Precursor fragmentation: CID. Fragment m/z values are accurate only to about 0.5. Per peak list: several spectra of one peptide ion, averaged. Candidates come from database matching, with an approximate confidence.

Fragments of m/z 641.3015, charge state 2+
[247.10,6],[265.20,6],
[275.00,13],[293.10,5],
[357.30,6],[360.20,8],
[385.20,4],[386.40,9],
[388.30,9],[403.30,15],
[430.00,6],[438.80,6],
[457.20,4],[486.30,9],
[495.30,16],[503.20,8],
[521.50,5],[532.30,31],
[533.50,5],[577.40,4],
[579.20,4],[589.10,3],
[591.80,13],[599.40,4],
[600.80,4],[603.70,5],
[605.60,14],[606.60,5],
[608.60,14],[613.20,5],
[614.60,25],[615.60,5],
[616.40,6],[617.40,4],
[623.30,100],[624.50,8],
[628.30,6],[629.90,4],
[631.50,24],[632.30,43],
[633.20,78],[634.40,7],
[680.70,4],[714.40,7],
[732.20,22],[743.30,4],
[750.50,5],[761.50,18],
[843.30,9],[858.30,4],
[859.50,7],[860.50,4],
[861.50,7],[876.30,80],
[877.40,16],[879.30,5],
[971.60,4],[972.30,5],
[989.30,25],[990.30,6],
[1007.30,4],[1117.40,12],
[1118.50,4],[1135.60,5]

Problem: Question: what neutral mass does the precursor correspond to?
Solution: 1280.588 Da, found by subtracting 1.00728 from the m/z and multiplying the difference by 2.

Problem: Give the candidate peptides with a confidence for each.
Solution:
1. EYIDQTEQQK | secure, 99%

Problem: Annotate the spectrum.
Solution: 275.00: y(2) or b(2)-H2O; 293.10: b(2); 385.20: y(3)-H2O; 403.30: y(3); 438.80: y(7) 2+; 486.30: y(8)-H2O 2+; 495.30: y(8) 2+; 503.20: b(4)-H2O; 532.30: y(4); 632.30: precursor-H2O 2+; 633.20: y(5); 732.20: b(6)-H2O; 743.30: y(6)-H2O; 761.50: y(6); 858.30: y(7)-H2O; 876.30: y(7); 877.40: y(7) iso1; 879.30: b(7); 972.30: y(8)-NH3; 989.30: y(8) or b(8)-H2O; 1007.30: b(8); 1117.40: b(9)-H2O

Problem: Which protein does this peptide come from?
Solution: Cell division control protein 15 (cdc15, Q09822), residues 120 to 129.

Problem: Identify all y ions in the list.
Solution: y3, y4, y5, y6, y7 and y8.

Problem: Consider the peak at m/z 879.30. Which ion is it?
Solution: m/z 879.30 is assigned as b(7), that is, the first 7 residues (EYIDQTE), charge 1+.

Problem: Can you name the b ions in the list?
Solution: b2, b7 and b8.